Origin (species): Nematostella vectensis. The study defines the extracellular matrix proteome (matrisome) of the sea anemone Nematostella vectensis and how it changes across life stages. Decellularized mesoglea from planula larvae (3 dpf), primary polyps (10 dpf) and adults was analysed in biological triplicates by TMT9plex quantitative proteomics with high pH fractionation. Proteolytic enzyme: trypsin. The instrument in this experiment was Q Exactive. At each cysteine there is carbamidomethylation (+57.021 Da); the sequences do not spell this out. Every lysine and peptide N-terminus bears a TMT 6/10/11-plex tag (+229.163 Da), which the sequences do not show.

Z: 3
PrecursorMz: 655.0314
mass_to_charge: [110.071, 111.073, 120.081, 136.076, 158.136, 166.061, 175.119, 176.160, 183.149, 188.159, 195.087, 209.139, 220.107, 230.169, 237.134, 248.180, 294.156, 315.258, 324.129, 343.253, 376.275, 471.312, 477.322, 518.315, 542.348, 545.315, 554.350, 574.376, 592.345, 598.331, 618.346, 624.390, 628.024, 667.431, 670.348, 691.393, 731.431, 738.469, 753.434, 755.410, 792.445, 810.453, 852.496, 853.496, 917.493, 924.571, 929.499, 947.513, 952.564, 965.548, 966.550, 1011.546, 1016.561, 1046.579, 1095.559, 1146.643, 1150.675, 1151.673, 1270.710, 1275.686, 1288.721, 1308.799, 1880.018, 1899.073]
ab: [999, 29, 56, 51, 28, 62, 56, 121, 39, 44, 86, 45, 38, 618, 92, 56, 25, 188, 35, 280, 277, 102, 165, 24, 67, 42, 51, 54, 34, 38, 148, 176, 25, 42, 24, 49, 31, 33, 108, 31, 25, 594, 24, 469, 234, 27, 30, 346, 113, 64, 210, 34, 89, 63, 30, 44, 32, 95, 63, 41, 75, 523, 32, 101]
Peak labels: 376.275 y1 +K, 477.322 y2 +T, 624.390 y3 +F, 753.434 y4 +E, 810.453 y5 +G, 947.513 y6 +H, 1046.579 y7 +V, 343.253 b1 +I, 471.312 b2 +Q, 618.346 b3 +M(ox), 731.431 b4 +L, 917.493 b6 +AD, 1016.561 b7 +V, 670.348 b10^2 +HGE, 792.445 y5-H2O, 929.499 y6-H2O, 554.350 b3-CH4SO, 667.431 b4-CH4SO, 738.469 b5-CH4SO, 853.496 b6-CH4SO, 952.564 b7-CH4SO, 1146.643 b9-CH4SO, 1275.686 b10-CH4SO, 315.258 a1, 195.087 int HG, 209.139 int VH-CO, 237.134 int VH, 294.156 int VHG, 324.129 int HGE, 110.071 imm H, 120.081 imm F, 230.169 whole tag, 111.073 imm H M+1
Shortlist:
1. IQM(ox)LADVHGEFTK - 99%
Formula: C82[13C]8H145N19[15N]2O25S; Explained intensity: 72%; From protein: Peroxiredoxin-5 (NEMVEDRAFT_v1g211830, A7SG98); Protein positions: 94-106; Taxon: Nematostella vectensis; Order taken from the database: A5-D6